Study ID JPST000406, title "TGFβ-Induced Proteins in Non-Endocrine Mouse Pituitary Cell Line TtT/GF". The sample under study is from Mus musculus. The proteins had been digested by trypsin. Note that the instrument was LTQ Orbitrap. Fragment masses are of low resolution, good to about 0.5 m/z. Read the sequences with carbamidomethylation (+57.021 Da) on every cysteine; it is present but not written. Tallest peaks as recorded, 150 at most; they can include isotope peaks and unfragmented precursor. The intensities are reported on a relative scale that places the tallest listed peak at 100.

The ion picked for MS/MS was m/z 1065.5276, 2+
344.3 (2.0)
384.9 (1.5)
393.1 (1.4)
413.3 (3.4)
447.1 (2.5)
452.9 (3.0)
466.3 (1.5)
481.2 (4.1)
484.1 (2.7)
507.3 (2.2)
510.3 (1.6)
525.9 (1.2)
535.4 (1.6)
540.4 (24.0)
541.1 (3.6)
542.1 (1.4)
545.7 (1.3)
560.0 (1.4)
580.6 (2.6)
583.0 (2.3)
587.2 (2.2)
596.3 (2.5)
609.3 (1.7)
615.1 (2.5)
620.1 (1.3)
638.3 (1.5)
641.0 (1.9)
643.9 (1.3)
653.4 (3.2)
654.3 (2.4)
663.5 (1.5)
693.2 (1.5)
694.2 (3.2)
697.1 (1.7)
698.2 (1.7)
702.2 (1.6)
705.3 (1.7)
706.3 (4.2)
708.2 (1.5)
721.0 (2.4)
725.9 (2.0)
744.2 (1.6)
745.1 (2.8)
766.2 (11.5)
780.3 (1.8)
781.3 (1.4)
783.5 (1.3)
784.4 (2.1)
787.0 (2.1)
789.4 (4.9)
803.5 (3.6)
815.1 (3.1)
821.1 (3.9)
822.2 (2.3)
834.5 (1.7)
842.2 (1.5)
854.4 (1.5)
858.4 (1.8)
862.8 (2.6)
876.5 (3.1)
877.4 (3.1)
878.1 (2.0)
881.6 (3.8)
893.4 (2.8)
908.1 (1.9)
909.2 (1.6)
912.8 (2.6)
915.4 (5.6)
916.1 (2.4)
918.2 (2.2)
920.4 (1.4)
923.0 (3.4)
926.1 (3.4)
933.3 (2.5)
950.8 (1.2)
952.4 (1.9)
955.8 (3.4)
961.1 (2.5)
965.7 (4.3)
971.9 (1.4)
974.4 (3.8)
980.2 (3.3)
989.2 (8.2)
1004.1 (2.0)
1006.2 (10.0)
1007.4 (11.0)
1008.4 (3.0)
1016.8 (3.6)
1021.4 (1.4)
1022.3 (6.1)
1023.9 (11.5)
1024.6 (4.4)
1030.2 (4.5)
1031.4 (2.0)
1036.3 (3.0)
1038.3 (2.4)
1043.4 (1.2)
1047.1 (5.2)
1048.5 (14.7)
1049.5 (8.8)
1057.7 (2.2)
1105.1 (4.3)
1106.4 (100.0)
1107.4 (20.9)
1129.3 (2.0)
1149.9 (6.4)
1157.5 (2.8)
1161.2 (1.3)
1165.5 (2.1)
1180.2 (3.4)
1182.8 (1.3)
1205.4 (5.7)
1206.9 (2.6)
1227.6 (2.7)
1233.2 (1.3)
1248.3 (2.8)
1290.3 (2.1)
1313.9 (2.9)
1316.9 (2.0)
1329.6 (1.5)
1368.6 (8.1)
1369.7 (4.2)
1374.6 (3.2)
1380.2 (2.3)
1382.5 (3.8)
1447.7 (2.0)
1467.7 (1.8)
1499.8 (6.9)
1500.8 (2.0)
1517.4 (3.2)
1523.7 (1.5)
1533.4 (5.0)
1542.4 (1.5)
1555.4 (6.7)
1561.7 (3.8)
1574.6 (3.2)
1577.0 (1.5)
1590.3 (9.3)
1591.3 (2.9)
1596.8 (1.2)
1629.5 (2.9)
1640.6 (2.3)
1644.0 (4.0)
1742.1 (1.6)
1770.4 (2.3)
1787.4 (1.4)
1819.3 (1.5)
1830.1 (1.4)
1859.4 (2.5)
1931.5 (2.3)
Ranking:
- WNGEGSMYVPQDLLPVYR[Label:13C(6)] (confidence 0.99)
PTMs: a heavy SILAC label on R18
Chemical formula: C91[13C]6H142N24O28S
Precursor error: +2.8 ppm
Bonds covered: 5 of 17
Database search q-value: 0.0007
Protein: Pyridoxal kinase (Pdxk, Q8K183)
Precursor neutral mass: 2129.041 Da
Residues whose order the peaks leave open: W1-M7, Y8-V9, P10-D12, P15-R18
Peak annotations:
m/z 540.4: y4+
m/z 653.4: y5+
m/z 745.1: b7-NH3+
m/z 766.2: y6+
m/z 1006.2: b9-H2O+
m/z 1007.4: b9-NH3+
m/z 1008.4: b9-NH3+ isotope
m/z 1023.9: b9+
m/z 1106.4: y9+
m/z 1107.4: y9+ isotope
m/z 1368.6: y11+
m/z 1369.7: y11+ isotope
m/z 1590.3: b14+
m/z 1591.3: b14+ isotope